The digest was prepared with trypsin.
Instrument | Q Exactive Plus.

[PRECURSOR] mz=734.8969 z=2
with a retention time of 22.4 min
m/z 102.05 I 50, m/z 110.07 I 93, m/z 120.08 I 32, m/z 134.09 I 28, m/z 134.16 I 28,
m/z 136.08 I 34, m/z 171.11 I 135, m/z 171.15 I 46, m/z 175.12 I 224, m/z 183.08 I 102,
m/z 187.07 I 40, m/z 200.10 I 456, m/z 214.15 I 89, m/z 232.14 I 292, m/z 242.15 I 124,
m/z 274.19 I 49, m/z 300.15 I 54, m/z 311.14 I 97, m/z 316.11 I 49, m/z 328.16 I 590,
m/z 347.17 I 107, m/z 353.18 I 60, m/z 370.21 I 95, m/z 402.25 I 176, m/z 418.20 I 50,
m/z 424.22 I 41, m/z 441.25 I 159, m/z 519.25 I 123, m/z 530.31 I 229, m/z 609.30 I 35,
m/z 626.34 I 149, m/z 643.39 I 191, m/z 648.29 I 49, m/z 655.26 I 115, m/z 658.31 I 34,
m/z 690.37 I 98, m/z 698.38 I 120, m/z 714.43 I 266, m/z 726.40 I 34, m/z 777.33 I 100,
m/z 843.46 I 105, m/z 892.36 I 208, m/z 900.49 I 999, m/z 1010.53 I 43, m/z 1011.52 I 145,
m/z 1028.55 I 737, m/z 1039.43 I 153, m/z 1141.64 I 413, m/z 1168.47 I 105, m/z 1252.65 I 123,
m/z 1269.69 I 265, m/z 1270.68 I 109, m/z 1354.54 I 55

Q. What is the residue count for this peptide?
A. The peptide is 13 residues long.

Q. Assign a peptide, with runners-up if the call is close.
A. AQQLQGEALQQVR (high)

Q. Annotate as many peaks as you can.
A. y1 = 175.12, y2 = 274.19, y3 = 402.25, y4 = 530.31, y5 = 643.39, y6 = 714.43, y7 = 843.46, y8 = 900.49, y9 = 1028.55, y10 = 1141.64, y11 = 1269.69, b2 = 200.10, b3 = 328.16, b4 = 441.25, y9-H2O = 1010.53, y9-NH3 = 1011.52, y11-NH3 = 1252.65, y11-H2O++ = 626.34, y12-H2O++ = 690.37, b2-NH3 = 183.08, b3-NH3 = 311.14, b4-NH3 = 424.22, b6-NH3 = 609.30, internal-GE = 187.07, internal-QL-CO = 214.15, internal-QL = 242.15, internal-QQL = 370.21, Imm-E = 102.05
Another precursor seems to contribute: LGEEFDEETADGR (2+, m/z 734.31): b2 = 171.11, y2 = 232.14, b3 = 300.15, y3 = 347.17, y4 = 418.20, y5 = 519.25, y6 = 648.29, y8 = 892.36, y9 = 1039.43, y10 = 1168.47, y12 = 1354.54